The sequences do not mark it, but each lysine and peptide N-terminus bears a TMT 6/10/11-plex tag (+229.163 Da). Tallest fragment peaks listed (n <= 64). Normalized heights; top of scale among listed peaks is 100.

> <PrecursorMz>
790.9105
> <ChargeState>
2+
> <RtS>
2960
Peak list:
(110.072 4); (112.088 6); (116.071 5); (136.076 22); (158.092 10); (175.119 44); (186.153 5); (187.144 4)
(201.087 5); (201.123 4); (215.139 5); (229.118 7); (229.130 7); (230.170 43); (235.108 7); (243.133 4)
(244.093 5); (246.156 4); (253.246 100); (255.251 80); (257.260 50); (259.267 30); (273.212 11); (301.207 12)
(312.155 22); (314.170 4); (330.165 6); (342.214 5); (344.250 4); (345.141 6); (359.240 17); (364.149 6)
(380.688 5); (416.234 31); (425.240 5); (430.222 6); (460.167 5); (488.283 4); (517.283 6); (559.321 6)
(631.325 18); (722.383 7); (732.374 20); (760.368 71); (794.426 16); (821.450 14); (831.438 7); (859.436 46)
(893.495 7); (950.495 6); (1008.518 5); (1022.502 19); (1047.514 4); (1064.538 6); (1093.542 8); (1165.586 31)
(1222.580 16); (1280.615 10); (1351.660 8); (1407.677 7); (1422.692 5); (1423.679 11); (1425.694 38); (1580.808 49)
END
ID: ADTNEVYAELAR
Probability: 0.99
Formula: C65[13C]4H110N17[15N]O24
Calculated mass: 1579.8045 Da
Measured neutral mass: 1579.806 Da
Stretches of unproven order: none
Fragment annotation: 112.09 Imm-R-NH3 | 136.08 Imm-Y | 158.09 y1-NH3 | 175.12 y1 | 201.09 int(AE) | 201.12 int(EV-CO) | 215.14 int(EL-CO) | 229.12 int(EV) | 229.13 y2-NH3 | 230.17 cleaved tag | 235.11 int(YA) | 243.13 int(EL) | 244.09 int(NE) | 246.16 y2 | 273.21 a1 | 301.21 b1 | 314.17 int(AEL) | 342.21 y3-NH3 | 345.14 int(TNE) | 359.24 y3 | 364.15 int(YAE) | 416.23 b2 | 460.17 int(DTNE) | 488.28 y4 | 517.28 b3 | 559.32 y5 | 631.33 b4 | 722.38 y6 | 732.37 a5 | 760.37 b5 | 821.45 y7 | 831.44 a6 | 859.44 b6 | 950.50 y8 | 1022.50 b7 | 1047.51 y9-NH3 | 1064.54 y9 | 1093.54 b8 | 1165.59 y10 | 1222.58 b9 | 1280.62 y11 | 1580.81 prec

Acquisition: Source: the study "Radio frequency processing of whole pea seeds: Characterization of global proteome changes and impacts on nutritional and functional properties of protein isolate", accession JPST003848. The sample analysed here came from Lathyrus oleraceus subsp. oleraceus. Recorded for this sample: material: seed protein isolate. Protease used: trypsin. MS instrument: Q Exactive.